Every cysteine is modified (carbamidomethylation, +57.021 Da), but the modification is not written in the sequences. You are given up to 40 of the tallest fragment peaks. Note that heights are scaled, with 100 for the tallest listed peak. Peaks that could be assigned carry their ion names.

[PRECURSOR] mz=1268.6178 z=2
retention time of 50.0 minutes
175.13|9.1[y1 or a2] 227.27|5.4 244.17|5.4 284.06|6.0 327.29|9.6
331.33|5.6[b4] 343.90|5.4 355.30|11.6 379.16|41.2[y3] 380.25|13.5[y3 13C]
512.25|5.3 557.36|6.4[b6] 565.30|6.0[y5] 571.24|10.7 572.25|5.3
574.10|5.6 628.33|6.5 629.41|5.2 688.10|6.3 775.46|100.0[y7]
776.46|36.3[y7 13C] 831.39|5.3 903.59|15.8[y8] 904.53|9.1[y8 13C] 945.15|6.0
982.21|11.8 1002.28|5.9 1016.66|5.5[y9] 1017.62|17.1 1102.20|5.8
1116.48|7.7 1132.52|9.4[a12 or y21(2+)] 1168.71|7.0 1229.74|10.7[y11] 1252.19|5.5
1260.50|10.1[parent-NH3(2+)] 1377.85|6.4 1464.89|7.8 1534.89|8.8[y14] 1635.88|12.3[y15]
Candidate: SDAGPEQTDTASFNVLKPLADGFR
ID confidence: 99%
Other candidates: none in contention
Calculated mass: 2535.2241 Da
Intensity explained: 63%
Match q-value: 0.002
Order taken from the database: S1-G4, P5-E6, Q7-D9, A11-F13, N14-V15, P18-L19, A20-D21, G22-R24

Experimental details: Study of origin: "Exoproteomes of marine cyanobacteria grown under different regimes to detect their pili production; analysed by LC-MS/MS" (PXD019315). The sample is from Synechococcus sp. Conditions of this sample: strain: WH7803; genotype: wild type; medium: ASW medium. enzyme=trypsin. These are HCD spectra acquired on Orbitrap Fusion. MS2 resolution: low (0.5 m/z tolerance).